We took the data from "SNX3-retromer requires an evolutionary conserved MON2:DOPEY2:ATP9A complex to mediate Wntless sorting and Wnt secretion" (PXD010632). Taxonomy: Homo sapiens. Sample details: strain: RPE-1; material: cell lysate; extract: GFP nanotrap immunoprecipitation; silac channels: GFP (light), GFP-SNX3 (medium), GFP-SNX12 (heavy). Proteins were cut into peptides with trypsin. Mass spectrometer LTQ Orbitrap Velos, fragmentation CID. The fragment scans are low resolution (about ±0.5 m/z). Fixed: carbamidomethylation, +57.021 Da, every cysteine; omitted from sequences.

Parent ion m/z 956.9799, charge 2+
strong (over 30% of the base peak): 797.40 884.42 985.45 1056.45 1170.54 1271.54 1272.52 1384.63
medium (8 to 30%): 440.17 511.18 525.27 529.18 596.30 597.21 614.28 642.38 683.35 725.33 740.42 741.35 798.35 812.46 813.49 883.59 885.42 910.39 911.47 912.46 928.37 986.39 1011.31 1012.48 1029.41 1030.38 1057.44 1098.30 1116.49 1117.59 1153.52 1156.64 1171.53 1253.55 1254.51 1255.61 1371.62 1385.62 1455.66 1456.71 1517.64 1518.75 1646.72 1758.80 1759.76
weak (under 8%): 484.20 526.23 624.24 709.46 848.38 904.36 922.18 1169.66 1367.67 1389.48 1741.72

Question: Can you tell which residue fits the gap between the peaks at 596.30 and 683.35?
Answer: The two peaks differ by 87.05; this matches serine (S), residue mass 87.03.

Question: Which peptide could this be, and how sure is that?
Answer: EAAWAITNATSGGSAEQIK[Label:13C(6)15N(2)]
Certainty: almost certain, 99%

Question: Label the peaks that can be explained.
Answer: 440.17 is b4-H2O | 484.20 is y10-H2O++ | 511.18 is b5-H2O | 525.27 is y4 | 529.18 is b5 | 596.30 is y5 | 614.28 is a6 | 624.24 is b6-H2O | 642.38 is b6 | 683.35 is y6 | 725.33 is b7-H2O | 740.42 is y7 | 741.35 is y7 isotope | 797.40 is y8 | 798.35 is y8 isotope | 812.46 is y16-H2O++ | 883.59 is y18-H2O++ | 884.42 is y9 | 885.42 is y9 isotope | 910.39 is b9-H2O | 911.47 is b9-H2O isotope | 928.37 is b9 | 985.45 is y10 | 986.39 is y10 isotope | 1029.41 is b10 | 1030.38 is b10 isotope | 1056.45 is y11 | 1057.44 is y11 isotope | 1116.49 is b11 | 1153.52 is y12-NH3 | 1170.54 is y12 | 1171.53 is y12 isotope | 1253.55 is y13-H2O | 1254.51 is y13-NH3 | 1255.61 is y13-NH3 isotope | 1271.54 is y13 | 1272.52 is y13 isotope | 1367.67 is y14-NH3 | 1371.62 is b15-NH3 | 1384.63 is y14 | 1385.62 is y14 isotope | 1455.66 is y15 | 1456.71 is y15 isotope | 1517.64 is b16 | 1518.75 is b16 isotope | 1741.72 is b18-NH3 | 1758.80 is b18

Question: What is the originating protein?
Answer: Importin subunit alpha-5 (KPNA1, P52294), residues 399 to 417.